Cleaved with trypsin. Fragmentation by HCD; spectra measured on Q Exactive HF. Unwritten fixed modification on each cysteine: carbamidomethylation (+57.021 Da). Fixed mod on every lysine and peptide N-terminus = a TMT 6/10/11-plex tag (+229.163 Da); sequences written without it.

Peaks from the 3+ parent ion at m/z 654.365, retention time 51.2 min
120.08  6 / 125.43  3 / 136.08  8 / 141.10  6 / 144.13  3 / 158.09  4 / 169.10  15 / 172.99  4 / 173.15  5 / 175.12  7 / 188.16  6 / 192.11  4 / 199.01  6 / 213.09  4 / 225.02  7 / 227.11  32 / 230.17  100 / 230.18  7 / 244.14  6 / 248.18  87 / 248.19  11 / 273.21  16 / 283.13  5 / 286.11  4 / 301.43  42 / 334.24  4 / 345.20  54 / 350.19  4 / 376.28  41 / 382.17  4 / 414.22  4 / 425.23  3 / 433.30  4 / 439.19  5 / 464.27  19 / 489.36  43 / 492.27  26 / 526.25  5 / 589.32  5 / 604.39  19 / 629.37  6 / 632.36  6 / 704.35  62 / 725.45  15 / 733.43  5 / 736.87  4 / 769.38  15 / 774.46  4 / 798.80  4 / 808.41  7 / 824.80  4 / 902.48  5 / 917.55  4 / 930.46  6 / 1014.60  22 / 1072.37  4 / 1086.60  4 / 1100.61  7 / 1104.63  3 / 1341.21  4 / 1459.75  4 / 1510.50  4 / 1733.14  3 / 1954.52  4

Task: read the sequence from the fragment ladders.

Neutral precursor mass: 1960.073 Da, from m/z 654.365 at charge 3+.

y series, C-terminal end first, starting from the mass of water plus a proton (19.018):
y1 376.28: +357.26 = K(+229.16)
y2 489.36: +113.08 = L/I
y3 604.39: +115.03 = D
y4 733.43: +129.04 = E
y6 917.55: +184.12 = possibly A + L/I
y7 1014.60: +97.05 = P
The gap from the last y ion to the whole peptide (MH+) is 946.48, which corresponds to a gap that this step does not resolve

The b ions, taken from the N-terminus, build up from a proton (1.007):
b1 345.20: +344.19 = D with the terminal +229.16
b2 492.27: +147.07 = F
b3 589.32: +97.05 = P
b4 704.35: +115.03 = D

Across the two ladders, b 704.35 to the complement of y 1014.60: 243.14 = possibly R + S

That gives DFPD<gap 243.14>P<gap 184.12>EDLK; these steps do not settle the rest. Any L could be I.

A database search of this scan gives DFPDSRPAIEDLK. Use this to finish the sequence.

243.14 = SR (calculated 243.133)
184.12 = AI (calculated 184.121)
Peptide mass: 1960.067 Da (calculated).

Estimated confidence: very strong
Assigned peaks:
| m/z | ion |
|---|---|
| 230.17 | cleaved tag |
| 704.35 | b4 |
| 345.20 | b1 |
| 489.36 | y2 |
| 376.28 | y1 |
| 492.27 | b2 |
| 1014.60 | y7 |
| 464.27 | a2 |
| 604.39 | y3 |
| 120.08 | immonium F |
| 930.46 | b6-NH3 |
| 629.37 | y9(2+) |
| 733.43 | y4 |
| 589.32 | b3 |
| 526.25 | int PAIED |
| 736.87 | b11(2+) |
| 917.55 | y6 |